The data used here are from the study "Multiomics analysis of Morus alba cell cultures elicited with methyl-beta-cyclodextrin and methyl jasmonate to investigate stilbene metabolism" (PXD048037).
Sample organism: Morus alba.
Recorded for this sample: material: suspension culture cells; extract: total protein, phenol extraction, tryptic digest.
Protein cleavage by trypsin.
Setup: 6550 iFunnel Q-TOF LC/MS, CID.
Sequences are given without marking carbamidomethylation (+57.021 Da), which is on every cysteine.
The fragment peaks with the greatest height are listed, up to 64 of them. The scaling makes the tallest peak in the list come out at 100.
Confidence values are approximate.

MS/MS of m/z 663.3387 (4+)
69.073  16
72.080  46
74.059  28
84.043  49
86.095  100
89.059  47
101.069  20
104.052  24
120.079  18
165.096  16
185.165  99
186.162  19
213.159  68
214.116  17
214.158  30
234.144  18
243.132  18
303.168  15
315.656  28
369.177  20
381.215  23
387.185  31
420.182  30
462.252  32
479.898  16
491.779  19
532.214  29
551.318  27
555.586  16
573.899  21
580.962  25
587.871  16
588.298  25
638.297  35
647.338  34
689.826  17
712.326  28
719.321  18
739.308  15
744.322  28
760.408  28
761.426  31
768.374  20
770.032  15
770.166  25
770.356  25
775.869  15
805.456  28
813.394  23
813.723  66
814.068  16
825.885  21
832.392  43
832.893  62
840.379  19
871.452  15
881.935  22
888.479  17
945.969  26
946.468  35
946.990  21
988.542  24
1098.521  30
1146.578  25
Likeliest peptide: VILEGSPESPLDFIQVQIANVESK and a calcium ion in place of two protons (+37.947 Da), position not fixed by the fragments, 40%
Peak assignments: 72.080: immonium V; 74.059: y1(2+); 84.043: immonium E-H2O; 86.095: immonium L/I; 101.069: immonium Q; 120.079: immonium F; 185.165: a2; 213.159: b2; 234.144: y2; 315.656: y6-NH3(2+); 387.185: int(LEGS); 462.252: y4; 647.338: y6; 760.408: y7; 871.452: y8-NH3; 888.479: y8; 1098.521: y20(2+)